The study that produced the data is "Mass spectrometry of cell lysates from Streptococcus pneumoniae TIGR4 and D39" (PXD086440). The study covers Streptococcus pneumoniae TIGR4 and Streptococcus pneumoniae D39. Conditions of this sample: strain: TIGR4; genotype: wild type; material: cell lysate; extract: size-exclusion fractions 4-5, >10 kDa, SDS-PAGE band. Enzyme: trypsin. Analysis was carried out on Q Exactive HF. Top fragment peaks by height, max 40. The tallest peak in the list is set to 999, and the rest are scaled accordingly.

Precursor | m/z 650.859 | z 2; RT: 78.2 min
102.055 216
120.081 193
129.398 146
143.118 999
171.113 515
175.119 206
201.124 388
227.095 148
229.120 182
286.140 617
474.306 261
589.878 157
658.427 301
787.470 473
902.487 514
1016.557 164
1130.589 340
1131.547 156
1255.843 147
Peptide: GIDLDEAISIVR (near certain)
Modified residues: none
Intensity explained: 76%
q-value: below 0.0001
Protein's organism: Streptococcus pneumoniae
Residues the ladder does not order: G1-I2, A7-I8, S9-V11
Fragment matches: 175.12 (y1 +R); 474.31 (y4 +SIV); 658.43 (y6 +AI); 787.47 (y7 +E); 902.49 (y8 +D); 171.11 (b2 +GI); 286.14 (b3 +D); 143.12 (a2); 201.12 (internal IS); 229.12 (internal ID); 102.06 (imm. E)